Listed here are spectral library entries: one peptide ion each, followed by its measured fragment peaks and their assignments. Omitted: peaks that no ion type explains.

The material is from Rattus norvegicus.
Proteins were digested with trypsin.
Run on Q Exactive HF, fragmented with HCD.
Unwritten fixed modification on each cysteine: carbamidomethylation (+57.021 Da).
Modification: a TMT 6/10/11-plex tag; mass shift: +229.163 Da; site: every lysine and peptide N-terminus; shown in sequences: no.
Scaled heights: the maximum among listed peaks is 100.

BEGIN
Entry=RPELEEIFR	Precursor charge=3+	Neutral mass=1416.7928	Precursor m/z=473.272
M/Z	height	Ion
102.056	17	imm E
120.081	100	imm F
158.093	17	y1-NH3
175.119	73	y1
230.171	80	cleaved tag
305.162	16	y2-NH3
306.688	15	b3++
322.188	89	y2
435.271	17	y3
492.273	50	b6++
548.813	20	b7++
564.311	32	y4
595.340	36	b3-NH3
622.349	16	b8++
693.359	24	y5
END
ID confidence: almost certain, 99%

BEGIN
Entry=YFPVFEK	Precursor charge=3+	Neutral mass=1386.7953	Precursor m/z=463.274
M/Z	height	Ion
102.055	3	imm E
120.081	74	imm F
230.170	21	cleaved tag
249.123	7	int FE-CO
277.117	3	int FE
376.276	84	y1
393.233	22	b1
487.309	9	y2-H2O
505.319	36	y2
512.307	7	a2
540.302	100	b2
637.357	5	b3
652.388	49	y3
708.429	9	a4
736.424	20	b4
END
ID confidence: almost certain, 99%

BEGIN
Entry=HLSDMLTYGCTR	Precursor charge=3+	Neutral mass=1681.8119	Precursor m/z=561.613
M/Z	height	Ion
104.053	29	imm M
110.072	45	imm H
136.076	33	imm Y
175.119	28	y1
230.170	51	cleaved tag
341.690	100	b4++
367.229	24	b1
493.219	62	y4
656.283	59	y5
682.374	94	b4
757.330	87	y6
813.415	46	b5
870.415	18	y7
END
ID confidence: almost certain, 99%

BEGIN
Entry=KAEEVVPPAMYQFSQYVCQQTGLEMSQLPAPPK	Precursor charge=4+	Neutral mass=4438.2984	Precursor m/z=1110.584
M/Z	height	Ion
101.071	4	imm Q
169.097	5	int PA
230.171	5	cleaved tag
285.695	41	y3++
369.740	6	y5++
376.276	25	y1
473.328	16	y2
508.315	16	b5++
557.849	67	b6++
570.382	100	y3
606.372	7	b7++
641.418	7	y4
688.311	7	int PPAMYQ
690.419	7	b9++
738.473	88	y5
755.937	6	b10++
756.441	7	b10++ isotope
851.562	11	y6
901.497	9	b12++
975.038	8	b13++
1015.619	13	b5
1082.587	5	b15++
1083.080	7	b15++ isotope
1114.691	62	b6
1164.108	7	b16++
1213.649	8	b17++
END
ID confidence: almost certain, 99%